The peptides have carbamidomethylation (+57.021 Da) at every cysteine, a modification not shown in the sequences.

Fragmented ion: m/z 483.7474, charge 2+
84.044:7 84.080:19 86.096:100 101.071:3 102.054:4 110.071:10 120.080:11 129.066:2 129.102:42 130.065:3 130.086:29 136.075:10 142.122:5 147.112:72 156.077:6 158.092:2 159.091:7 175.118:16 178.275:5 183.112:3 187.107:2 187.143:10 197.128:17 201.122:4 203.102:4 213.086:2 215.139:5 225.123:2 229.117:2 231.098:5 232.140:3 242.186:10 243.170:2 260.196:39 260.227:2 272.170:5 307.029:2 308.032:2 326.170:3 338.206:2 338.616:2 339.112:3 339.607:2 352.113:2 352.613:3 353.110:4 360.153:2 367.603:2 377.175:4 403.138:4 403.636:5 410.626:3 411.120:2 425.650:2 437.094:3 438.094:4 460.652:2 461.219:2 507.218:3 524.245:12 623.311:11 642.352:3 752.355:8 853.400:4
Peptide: ITEVFSDR (0.99)
Molecular formula: C42H67N11O15; Calculated monoisotopic mass: 965.4818 Da; Matched intensity: 38%; Cleavages seen: 6 of 7; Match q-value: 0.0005; Species: Bos taurus; Termini: one end was not made by the enzyme
What each peak is: 84.044 is Imm-E-H2O, 86.096 is Imm-L/I, 102.054 is Imm-E, 120.080 is Imm-F, 158.092 is y1-NH3, 175.118 is y1, 187.143 is a2, 197.128 is b2-H2O, 215.139 is b2, 326.170 is b3-H2O, 360.153 is y3-NH3, 377.175 is y3, 507.218 is y4-NH3, 524.245 is y4, 623.311 is y5, 752.355 is y6, 853.400 is y7

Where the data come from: Species sampled: Homo sapiens. The study asks how leader and follower cell subpopulations, isolated from a collectively invading cancer cell population by image-guided selection (SaGA), communicate during cooperative invasion. Conditioned media from the two subpopulations were compared by label-free proteomics to define differences in their secreted proteins. Sample conditions: material: conditioned medium; strain: leader subpopulation. Enzyme used for proteolysis: trypsin. Fragmentation: HCD; instrument: Thermo Orbitrap Fusion Lumos Tribrid.